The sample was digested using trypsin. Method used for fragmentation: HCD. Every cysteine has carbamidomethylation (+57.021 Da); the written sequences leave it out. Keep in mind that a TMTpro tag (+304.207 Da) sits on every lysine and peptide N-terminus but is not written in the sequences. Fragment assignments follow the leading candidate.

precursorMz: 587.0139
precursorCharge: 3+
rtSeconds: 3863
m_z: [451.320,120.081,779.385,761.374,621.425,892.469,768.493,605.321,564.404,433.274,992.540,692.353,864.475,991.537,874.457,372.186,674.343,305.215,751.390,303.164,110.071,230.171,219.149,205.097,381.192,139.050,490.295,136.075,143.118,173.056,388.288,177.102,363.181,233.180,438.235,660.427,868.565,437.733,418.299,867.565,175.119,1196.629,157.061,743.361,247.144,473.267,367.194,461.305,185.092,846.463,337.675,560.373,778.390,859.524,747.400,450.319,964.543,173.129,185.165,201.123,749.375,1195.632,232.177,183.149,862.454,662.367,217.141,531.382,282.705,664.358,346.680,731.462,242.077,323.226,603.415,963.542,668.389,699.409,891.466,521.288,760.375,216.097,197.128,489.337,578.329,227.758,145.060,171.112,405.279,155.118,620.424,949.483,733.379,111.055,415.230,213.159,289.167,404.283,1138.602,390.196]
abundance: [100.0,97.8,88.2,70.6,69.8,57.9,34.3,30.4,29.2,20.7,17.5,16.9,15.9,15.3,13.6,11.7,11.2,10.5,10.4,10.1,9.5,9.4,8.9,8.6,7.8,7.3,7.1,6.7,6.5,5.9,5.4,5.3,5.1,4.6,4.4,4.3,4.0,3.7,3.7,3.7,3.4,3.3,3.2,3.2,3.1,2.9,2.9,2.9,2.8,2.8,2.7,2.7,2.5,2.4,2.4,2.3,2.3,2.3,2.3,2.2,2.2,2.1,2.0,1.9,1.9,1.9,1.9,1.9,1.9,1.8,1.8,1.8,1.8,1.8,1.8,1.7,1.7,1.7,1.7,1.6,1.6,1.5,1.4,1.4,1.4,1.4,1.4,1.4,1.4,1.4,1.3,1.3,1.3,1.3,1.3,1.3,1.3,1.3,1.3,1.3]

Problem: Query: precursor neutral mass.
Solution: It is 1758.020 Da, since (m/z − 1.00728) × 3 gives that value.

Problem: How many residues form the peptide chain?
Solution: Number of residues: 11.

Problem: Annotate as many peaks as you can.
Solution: 451.320 -> y(1); 564.404 -> y(2); 282.705 -> y(2)++; 621.425 -> y(3); 768.493 -> y(4); 867.565 -> y(5); 433.274 -> b(1); 490.295 -> b(2); 605.321 -> b(3); 692.353 -> b(4); 779.385 -> b(5); 892.469 -> b(6); 991.537 -> b(7); 1138.602 -> b(8); 1195.632 -> b(9); 603.415 -> y(3)-H2O; 473.267 -> b(2)-NH3; 674.343 -> b(4)-H2O; 761.374 -> b(5)-H2O; 874.457 -> b(6)-H2O; 405.279 -> a(1); 664.358 -> a(4); 751.390 -> a(5); 864.475 -> a(6); 963.542 -> a(7); 143.118 -> GI-CO internal; 145.060 -> GD-CO internal; 171.112 -> GI internal; 173.056 -> GD internal; 173.129 -> SL-CO internal; 177.102 -> FG-CO internal; 185.165 -> LV-CO internal; 201.123 -> SL internal; 205.097 -> FG internal; 213.159 -> LV internal; 219.149 -> VF-CO internal; 247.144 -> VF internal; 120.081 -> imm F; 305.215 -> cleaved tag; 868.565 -> y(5) iso1; 992.540 -> b(7) iso1

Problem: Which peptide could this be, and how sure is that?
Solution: {"QGDSSLVFGIK": "almost certain, 99%"}

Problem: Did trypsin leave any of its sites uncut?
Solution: No, none.